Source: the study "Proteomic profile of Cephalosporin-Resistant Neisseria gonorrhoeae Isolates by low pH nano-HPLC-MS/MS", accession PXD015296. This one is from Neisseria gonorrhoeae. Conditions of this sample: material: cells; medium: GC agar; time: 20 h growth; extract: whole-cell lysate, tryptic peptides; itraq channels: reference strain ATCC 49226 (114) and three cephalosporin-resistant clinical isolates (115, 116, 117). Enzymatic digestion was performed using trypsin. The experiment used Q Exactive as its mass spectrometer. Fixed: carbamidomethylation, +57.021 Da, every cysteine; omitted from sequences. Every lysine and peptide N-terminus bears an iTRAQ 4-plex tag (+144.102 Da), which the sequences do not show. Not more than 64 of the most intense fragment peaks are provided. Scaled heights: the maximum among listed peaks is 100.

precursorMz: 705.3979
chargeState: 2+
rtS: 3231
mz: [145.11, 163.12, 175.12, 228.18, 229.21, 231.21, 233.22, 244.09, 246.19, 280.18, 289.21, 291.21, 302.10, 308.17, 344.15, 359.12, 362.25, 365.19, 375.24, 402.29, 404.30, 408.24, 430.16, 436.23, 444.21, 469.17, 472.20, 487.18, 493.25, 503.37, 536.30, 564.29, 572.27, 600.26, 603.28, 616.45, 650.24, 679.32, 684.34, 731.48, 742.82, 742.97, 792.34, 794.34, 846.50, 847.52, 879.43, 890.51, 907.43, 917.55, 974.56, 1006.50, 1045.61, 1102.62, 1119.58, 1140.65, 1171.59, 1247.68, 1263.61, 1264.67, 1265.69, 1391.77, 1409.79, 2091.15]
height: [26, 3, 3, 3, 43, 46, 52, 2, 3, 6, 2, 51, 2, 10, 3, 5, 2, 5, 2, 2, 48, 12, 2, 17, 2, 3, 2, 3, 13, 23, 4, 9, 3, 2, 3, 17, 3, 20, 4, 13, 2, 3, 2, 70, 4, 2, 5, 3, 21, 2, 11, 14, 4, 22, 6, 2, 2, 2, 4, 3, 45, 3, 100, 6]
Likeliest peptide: YGAGADDIVLK
Confidence: near certain, 99%
Modified residues: only the fixed ones; Monoisotopic mass: 1408.7806 Da; Error: +0.5 ppm; Matched intensity: 67%; Source protein: GTPase Obg (obg, Q5F5D9); Location: 79-89; Taxon: Neisseria gonorrhoeae; Measured neutral mass: 1408.781 Da
Peak labels:
* 291.21 = y(1)
* 404.30 = y(2)
* 503.37 = y(3)
* 616.45 = y(4)
* 731.48 = y(5)
* 846.50 = y(6)
* 917.55 = y(7)
* 974.56 = y(8)
* 1045.61 = y(9)
* 1102.62 = y(10)
* 308.17 = b(1)
* 365.19 = b(2)
* 436.23 = b(3)
* 493.25 = b(4)
* 564.29 = b(5)
* 679.32 = b(6)
* 794.34 = b(7)
* 907.43 = b(8)
* 1006.50 = b(9)
* 1119.58 = b(10)
* 280.18 = a(1)
* 408.24 = a(3)
* 536.30 = a(5)
* 879.43 = a(8)
* 1409.79 = p
* 244.09 = internal-GAD
* 302.10 = internal-ADD
* 344.15 = internal-DDI
* 359.12 = internal-GADD
* 145.11 = intact tag